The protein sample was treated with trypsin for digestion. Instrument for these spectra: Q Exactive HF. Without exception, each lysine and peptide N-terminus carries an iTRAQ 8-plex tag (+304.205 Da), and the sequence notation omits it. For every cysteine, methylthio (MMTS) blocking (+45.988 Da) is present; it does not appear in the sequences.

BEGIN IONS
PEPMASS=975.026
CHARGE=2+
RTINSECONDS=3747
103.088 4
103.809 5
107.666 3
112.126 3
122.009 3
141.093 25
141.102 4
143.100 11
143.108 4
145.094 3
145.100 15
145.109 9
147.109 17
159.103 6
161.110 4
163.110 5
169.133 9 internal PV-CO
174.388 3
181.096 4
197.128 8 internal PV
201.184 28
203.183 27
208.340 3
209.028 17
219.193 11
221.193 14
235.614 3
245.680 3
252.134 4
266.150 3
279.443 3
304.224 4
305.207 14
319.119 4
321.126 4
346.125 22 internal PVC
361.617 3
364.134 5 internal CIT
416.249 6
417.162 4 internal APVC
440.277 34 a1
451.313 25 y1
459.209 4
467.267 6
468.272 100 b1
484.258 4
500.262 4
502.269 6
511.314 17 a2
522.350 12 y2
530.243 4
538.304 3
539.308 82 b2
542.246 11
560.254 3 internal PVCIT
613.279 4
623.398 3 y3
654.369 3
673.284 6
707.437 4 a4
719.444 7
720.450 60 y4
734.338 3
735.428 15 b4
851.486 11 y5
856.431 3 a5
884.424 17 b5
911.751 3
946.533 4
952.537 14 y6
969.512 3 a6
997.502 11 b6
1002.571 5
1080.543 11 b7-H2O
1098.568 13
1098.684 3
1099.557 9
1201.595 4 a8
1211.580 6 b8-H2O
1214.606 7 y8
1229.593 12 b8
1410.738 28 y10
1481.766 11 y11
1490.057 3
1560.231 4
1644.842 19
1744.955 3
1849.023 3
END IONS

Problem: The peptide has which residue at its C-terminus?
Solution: Lysine [K].

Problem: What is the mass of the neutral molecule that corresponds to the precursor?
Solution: In daltons, 1948.037, from (m/z − 1.00728) × 2.

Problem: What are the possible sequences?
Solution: YAPVCITMPTAK, probability 99%

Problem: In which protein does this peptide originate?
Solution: Photosystem II 5 kDa protein, chloroplastic (CFC21_031040, A0A9R1JHT0), residues 91 to 102 (shared; other genes: 1).

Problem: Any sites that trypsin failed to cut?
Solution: No missed sites.

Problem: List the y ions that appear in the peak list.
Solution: y1, y2, y3, y4, y5, y6, y8, y10 and y11.

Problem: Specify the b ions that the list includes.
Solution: b1, b2, b4, b5, b6 and b8.